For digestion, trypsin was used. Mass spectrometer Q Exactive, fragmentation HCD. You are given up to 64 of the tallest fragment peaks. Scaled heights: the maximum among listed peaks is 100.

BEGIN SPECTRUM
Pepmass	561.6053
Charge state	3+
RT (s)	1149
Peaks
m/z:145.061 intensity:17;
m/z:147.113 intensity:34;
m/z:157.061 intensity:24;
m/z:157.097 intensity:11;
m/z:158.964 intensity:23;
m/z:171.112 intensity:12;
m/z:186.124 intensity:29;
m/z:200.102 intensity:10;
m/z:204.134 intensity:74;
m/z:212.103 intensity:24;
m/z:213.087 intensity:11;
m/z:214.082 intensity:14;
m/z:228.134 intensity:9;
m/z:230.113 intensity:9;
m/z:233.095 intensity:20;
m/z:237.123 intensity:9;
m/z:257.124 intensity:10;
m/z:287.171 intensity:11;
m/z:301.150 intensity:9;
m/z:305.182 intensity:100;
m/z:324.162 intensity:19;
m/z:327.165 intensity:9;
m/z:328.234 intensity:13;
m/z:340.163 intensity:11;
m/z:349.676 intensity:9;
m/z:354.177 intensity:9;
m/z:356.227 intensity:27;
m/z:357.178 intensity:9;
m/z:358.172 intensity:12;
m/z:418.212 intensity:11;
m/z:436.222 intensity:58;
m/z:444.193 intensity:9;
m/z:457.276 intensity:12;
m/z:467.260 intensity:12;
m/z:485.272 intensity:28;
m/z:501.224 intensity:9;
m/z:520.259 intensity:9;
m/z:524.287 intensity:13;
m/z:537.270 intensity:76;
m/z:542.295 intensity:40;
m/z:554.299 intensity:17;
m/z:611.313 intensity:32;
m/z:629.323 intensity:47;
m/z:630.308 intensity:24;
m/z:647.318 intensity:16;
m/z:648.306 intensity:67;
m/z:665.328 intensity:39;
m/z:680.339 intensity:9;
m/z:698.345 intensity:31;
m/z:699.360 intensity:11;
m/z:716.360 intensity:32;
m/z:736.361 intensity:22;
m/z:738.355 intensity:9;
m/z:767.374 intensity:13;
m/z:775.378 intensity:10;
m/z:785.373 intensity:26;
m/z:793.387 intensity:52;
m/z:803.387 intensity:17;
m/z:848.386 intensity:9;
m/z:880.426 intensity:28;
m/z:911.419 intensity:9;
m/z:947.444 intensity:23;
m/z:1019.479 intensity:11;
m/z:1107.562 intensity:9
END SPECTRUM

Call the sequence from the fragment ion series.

Neutral mass 1681.794 Da (precursor m/z 561.6053, 3+).

Reading the y ions from the C-terminus, with water plus a proton (19.018) as the start:
y1 147.113: +128.095 = K
y2 204.134: +57.021 = G
y3 305.182: +101.048 = T
y4 436.222: +131.040 = M
y5 537.270: +101.048 = T
y6 665.328: +128.058 = Q
y7 736.361: +71.033 = A
y8 793.387: +57.026 = G
y9 880.426: +87.039 = S
MH+ minus the last y ion: 802.38 = an unresolved gap

b ions read from the N-terminal end; the starting point is a proton (1.007):
b2 186.124: +185.117 = a gap that may be G + K (this step gives no order)
b4 356.227: +170.103 = a gap that may be A + V, or G + L/I (this step gives no order)
b5 485.272: +129.045 = E
b6 542.295: +57.023 = G
b7 629.323: +87.028 = S
b8 716.360: +87.037 = S
b9 803.387: +87.027 = S
b11 947.444: +144.057 = a gap that may be G + S (this step gives no order)

So far the sequence reads [gap 185.117][gap 170.103]EGSSSSGAQTMTGK, with masses in place of the unread parts.

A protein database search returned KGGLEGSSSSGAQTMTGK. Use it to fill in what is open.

KG accounts for the 185.117 gap (calc. 185.116).
GL accounts for the 170.103 gap (calc. 170.106).
The peptide's calculated mass is 1681.794 Da.

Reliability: 99%
Labelled peaks: [(145.061, "int(GS)"), (147.113, "y1"), (171.112, "int(GL)"), (186.124, "b2"), (200.102, "int(AQ)"), (204.134, "y2"), (212.103, "int(QT-18)"), (228.134, "int(GGL)"), (230.113, "int(QT)"), (233.095, "int(TM)"), (257.124, "int(GAQ)"), (287.171, "y3-18"), (301.150, "int(AQT)"), (305.182, "y3"), (324.162, "y6-18(2+)"), (328.234, "a4"), (349.676, "b8-18(2+)"), (356.227, "b4"), (357.178, "int(GGLE)"), (358.172, "int(GAQT)"), (418.212, "y4-18"), (436.222, "y4"), (457.276, "a5"), (467.260, "b5-18"), (485.272, "b5"), (524.287, "b6-18"), (537.270, "y5"), (542.295, "b6"), (611.313, "b7-18"), (629.323, "b7"), (647.318, "y6-18"), (648.306, "y6-17"), (665.328, "y6"), (698.345, "b8-18"), (716.360, "b8"), (736.361, "y7"), (775.378, "y8-18"), (785.373, "b9-18"), (793.387, "y8"), (803.387, "b9"), (880.426, "y9"), (947.444, "b11")]